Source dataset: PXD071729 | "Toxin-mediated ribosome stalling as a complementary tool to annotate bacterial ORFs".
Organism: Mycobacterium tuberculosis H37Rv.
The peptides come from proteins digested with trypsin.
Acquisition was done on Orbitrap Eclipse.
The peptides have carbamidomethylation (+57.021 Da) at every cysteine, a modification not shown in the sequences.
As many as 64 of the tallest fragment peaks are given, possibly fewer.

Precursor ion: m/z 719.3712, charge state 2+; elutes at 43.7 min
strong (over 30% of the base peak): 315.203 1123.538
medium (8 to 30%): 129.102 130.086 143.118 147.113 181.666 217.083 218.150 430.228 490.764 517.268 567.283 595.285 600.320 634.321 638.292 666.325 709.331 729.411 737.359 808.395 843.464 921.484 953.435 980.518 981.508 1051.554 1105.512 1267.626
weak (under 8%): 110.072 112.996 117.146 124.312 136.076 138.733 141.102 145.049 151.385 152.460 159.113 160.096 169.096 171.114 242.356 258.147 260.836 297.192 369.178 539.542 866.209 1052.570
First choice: AVSEAHNVLSDPAK - high
PTMs: none
Precursor neutral mass: 1436.728 Da
Residues the ladder does not order: A1-V2
Fragment annotation: imm(H) 110.072, y1-H2O 129.102, y1-NH3 130.086, int PA-CO 141.102, a2 143.118, y1 147.113, int PA 169.096, b2 171.114, int SE 217.083, y2 218.150, b3 258.147, y3-H2O 297.192, y3 315.203, b4-H2O 369.178, y4 430.228, y9++ 490.764, y5 517.268, b6 595.285, y12++ 634.321, b7 709.331, y7 729.411, b8 808.395, y8 843.464, b9 921.484, y9 980.518, y10 1051.554, b11-H2O 1105.512, b11 1123.538, y12 1267.626